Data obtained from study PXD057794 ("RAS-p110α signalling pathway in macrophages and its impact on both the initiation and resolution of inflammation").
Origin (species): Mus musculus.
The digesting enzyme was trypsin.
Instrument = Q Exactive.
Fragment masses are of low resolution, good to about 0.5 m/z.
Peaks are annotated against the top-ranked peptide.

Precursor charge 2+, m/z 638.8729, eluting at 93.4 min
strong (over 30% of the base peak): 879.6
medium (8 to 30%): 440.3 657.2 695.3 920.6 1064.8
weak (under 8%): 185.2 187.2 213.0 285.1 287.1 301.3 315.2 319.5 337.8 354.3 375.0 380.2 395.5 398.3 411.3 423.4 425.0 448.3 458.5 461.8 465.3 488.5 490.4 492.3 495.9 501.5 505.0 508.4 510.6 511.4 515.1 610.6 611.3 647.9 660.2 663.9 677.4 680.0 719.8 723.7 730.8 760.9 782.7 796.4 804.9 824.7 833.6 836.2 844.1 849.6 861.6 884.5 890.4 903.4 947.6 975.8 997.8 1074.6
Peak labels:
ion	m/z
y5	695.3
y7 +LA	879.6
y7^2+	440.3
b3 +KLR	398.3
b3-H2O	380.2
Suggested sequence: KLRLAIEDYR 80%